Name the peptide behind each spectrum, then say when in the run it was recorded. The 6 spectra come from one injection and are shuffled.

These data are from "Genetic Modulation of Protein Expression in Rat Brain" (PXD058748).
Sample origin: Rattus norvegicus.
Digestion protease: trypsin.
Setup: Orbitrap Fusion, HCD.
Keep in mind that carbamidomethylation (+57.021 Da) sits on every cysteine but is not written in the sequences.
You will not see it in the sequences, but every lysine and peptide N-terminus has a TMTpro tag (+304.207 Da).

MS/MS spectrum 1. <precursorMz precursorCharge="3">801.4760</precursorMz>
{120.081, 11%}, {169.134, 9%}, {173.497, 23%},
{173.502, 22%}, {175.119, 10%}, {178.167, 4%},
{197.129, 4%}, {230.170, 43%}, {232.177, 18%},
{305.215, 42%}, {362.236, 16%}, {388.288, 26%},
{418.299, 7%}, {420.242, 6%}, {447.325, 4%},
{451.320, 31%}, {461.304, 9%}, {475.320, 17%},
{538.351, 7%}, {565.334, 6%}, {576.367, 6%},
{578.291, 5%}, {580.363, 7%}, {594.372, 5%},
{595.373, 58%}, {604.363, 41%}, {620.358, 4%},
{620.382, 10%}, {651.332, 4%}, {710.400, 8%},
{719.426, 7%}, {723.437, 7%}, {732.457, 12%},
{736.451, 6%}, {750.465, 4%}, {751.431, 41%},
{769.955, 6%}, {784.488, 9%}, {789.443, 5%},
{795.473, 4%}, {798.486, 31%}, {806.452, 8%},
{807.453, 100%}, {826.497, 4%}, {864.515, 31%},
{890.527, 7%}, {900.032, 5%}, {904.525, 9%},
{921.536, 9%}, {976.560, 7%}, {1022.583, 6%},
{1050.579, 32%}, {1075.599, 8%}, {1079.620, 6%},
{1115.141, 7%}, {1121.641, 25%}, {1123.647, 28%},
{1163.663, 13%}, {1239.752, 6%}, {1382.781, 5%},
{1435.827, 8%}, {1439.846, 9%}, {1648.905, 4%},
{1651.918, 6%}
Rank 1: GLEFIGEIKPDGSK, near certain, 99%
Peak labels: imm. F at 120.081, whole tag at 305.215, b1 at 362.236, a2 at 447.325, y1 at 451.320, b2 at 475.320, y2 at 538.351, a3 at 576.367, y3 at 595.373, b3 at 604.363, y6++ at 620.382, y4 at 710.400, a4 at 723.437, internal-GEIK at 732.457, b4 at 751.431, y9++ at 769.955, y5-H2O at 789.443, parent-H2O+++ at 795.473, b9++ at 798.486, y5 at 807.453, y10++ at 826.497, b5 at 864.515, y11++ at 900.032, b11++ at 904.525, b6 at 921.536, b13++ at 976.560, a7 at 1022.583, b7 at 1050.579, b8 at 1163.663, y6 at 1239.752
RT: 75.2 min

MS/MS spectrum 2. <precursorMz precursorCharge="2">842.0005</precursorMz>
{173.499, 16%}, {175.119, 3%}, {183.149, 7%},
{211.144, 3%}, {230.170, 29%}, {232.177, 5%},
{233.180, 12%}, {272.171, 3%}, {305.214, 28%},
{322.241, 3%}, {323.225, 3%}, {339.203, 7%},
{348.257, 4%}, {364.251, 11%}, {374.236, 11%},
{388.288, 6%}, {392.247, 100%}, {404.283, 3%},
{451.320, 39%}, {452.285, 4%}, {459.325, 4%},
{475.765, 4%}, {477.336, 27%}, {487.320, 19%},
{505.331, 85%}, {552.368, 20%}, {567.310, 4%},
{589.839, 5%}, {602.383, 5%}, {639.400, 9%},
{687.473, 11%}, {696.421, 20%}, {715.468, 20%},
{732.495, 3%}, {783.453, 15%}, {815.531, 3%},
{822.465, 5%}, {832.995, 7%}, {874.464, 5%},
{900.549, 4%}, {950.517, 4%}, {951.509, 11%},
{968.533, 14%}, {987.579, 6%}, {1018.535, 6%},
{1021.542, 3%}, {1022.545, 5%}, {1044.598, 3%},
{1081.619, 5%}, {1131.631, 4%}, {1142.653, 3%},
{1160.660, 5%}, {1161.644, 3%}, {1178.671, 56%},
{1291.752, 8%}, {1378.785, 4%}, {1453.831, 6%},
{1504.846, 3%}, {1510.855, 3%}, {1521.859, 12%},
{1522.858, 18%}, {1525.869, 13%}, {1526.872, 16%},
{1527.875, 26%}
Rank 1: SLPLQGSGSTK, near certain, 99%
Peak labels: internal-LP-CO at 183.149, internal-LP at 211.144, whole tag at 305.214, internal-PLQ at 339.203, a1 at 364.251, b1 at 392.247, y1 at 451.320, internal-LPLQ at 452.285, y7-H2O++ at 475.765, a2 at 477.336, b2-H2O at 487.320, b2 at 505.331, y2 at 552.368, y9++ at 589.839, b3 at 602.383, y3 at 639.400, a4 at 687.473, y4 at 696.421, b4 at 715.468, y5 at 783.453, y6-H2O at 822.465, parent-H2O++ at 832.995, b6 at 900.549, y7-H2O at 950.517, y7-NH3 at 951.509, y7 at 968.533, b7 at 987.579, b8 at 1044.598, y8 at 1081.619, b9 at 1131.631, y9-H2O at 1160.660, y9-NH3 at 1161.644, y9 at 1178.671, y10 at 1291.752
RT: 38.4 min

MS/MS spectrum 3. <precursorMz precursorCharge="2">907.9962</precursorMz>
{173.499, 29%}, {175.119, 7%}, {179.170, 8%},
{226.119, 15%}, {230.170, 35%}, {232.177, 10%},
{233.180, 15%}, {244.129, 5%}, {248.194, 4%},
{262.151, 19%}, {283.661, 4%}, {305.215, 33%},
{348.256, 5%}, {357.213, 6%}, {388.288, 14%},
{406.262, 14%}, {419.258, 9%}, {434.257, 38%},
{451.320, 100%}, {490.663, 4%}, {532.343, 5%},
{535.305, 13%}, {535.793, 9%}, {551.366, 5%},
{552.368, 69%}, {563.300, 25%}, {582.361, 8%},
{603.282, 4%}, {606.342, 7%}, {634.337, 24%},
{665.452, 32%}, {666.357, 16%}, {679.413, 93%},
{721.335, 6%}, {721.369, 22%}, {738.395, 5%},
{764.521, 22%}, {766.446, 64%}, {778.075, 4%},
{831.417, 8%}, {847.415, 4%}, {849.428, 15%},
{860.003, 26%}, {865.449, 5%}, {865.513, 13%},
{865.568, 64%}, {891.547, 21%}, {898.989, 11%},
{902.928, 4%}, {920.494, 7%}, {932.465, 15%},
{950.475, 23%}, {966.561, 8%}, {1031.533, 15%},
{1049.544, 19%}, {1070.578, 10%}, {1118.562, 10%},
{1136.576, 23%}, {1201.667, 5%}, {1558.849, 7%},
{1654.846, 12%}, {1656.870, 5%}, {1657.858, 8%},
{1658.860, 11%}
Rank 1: EEASQTVSPMK, near certain, 99%
Peak labels: whole tag at 305.215, a1 at 406.262, b1 at 434.257, y1 at 451.320, a2 at 535.305, b2 at 563.300, y2 at 582.361, a3 at 606.342, b3 at 634.337, y3 at 679.413, b4 at 721.369, y4 at 766.446, b5-H2O at 831.417, b5 at 849.428, y5 at 865.513, parent-H2O++ at 898.989, b6-H2O at 932.465, b6 at 950.475, y6 at 966.561, b7-H2O at 1031.533, b7 at 1049.544, b8-H2O at 1118.562, b8 at 1136.576
RT: 28.9 min

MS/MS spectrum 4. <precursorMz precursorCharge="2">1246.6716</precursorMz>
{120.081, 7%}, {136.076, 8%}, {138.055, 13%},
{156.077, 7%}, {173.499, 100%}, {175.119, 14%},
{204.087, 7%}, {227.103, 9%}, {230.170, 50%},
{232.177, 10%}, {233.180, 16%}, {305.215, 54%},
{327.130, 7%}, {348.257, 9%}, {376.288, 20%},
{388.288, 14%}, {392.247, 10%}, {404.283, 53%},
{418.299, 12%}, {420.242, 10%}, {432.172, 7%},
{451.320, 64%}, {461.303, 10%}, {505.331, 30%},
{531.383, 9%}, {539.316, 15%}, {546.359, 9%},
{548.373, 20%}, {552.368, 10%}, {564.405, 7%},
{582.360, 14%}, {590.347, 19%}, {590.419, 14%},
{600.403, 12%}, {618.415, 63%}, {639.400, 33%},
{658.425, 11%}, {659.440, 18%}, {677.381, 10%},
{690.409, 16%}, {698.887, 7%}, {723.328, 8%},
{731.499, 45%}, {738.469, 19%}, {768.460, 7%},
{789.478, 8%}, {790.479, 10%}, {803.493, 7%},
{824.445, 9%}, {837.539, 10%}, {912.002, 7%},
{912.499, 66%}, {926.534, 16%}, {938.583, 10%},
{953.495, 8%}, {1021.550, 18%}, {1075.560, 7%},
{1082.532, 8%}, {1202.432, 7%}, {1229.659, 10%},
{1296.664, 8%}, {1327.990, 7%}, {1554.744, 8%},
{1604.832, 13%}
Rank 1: VGESFEETLEETVVSTK, near certain, 99%
Peak labels: imm. F at 120.081, whole tag at 305.215, a1 at 376.288, b1 at 404.283, y1 at 451.320, b2 at 461.303, y2 at 552.368, b3 at 590.347, y3 at 639.400, b4 at 677.381, y4 at 738.469, b5 at 824.445, y5 at 837.539, y6 at 938.583, b6 at 953.495, b7 at 1082.532, b9 at 1296.664, b11 at 1554.744
RT: 92.5 min

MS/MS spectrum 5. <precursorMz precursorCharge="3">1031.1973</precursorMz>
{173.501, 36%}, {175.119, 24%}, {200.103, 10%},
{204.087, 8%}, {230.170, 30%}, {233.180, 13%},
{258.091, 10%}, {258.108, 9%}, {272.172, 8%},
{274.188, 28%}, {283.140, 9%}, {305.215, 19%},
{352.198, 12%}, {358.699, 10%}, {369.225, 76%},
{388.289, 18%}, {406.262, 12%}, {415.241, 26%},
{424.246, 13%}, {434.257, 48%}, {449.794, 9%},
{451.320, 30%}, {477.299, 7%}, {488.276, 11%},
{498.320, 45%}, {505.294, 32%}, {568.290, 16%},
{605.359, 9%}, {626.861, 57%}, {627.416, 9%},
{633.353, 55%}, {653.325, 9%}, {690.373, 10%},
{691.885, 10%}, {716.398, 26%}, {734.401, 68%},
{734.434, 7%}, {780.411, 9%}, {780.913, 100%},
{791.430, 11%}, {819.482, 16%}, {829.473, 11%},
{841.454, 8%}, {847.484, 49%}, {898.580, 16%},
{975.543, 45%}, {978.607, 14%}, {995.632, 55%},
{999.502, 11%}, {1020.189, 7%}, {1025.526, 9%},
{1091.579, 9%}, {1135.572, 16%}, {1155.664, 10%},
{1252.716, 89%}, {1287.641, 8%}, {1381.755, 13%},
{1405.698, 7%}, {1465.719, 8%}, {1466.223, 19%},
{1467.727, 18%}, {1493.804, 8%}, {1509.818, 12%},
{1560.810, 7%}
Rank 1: EAQTLQCTSSTAQEPCPPKPPR, near certain, 99%
Peak labels: y1 at 175.119, internal-AQ at 200.103, internal-PC at 258.091, internal-QE at 258.108, y2 at 272.172, whole tag at 305.215, y3-NH3 at 352.198, y3 at 369.225, a1 at 406.262, b1 at 434.257, y5++ at 449.794, a2 at 477.299, y6++ at 498.320, b2 at 505.294, a3 at 605.359, y8++ at 626.861, internal-PPK at 627.416, b3 at 633.353, b4 at 734.401, b5-H2O at 829.473, y12++ at 841.454, b5 at 847.484, y5 at 898.580, b6 at 975.543, y6-NH3 at 978.607, y6 at 995.632, parent-NH3+++ at 1025.526, b7 at 1135.572, y7 at 1155.664, y8 at 1252.716, y9 at 1381.755, y10 at 1509.818
RT: 30.9 min

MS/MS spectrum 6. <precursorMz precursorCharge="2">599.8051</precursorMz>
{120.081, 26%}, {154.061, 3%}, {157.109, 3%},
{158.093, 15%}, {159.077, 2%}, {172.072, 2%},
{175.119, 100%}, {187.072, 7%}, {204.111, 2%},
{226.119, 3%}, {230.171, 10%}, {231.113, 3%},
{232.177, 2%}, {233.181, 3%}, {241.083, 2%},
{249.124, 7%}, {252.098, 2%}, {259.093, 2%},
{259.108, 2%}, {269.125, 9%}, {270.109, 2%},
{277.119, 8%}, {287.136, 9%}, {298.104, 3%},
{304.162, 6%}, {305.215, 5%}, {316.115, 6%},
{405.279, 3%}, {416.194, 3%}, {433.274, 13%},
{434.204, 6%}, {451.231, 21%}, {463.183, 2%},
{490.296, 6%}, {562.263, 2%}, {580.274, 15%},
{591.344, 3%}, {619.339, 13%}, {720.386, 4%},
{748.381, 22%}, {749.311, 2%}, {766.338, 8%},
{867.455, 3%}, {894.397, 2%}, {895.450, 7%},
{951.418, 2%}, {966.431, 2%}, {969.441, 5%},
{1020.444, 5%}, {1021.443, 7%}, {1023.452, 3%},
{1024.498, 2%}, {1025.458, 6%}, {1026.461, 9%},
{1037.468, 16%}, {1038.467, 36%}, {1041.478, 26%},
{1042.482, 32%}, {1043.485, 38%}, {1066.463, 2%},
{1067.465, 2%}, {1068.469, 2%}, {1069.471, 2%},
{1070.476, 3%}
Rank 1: QGEEFER, near certain, 99%
Peak labels: imm. F at 120.081, y1-H2O at 157.109, y1-NH3 at 158.093, internal-GE-CO at 159.077, y1 at 175.119, internal-GE at 187.072, internal-EE-H2O at 241.083, internal-EF-CO at 249.124, internal-EE at 259.093, internal-EF-H2O at 259.108, internal-EF at 277.119, y2-NH3 at 287.136, internal-GEE-H2O at 298.104, y2 at 304.162, whole tag at 305.215, internal-GEE at 316.115, a1 at 405.279, b1 at 433.274, y3-NH3 at 434.204, y3 at 451.231, internal-GEEF at 463.183, b2 at 490.296, y4-H2O at 562.263, y4 at 580.274, a3 at 591.344, b3 at 619.339, a4 at 720.386, b4 at 748.381, y6-NH3 at 749.311, y6 at 766.338, a5 at 867.455, b5 at 895.450, b6 at 1024.498
RT: 15.4 min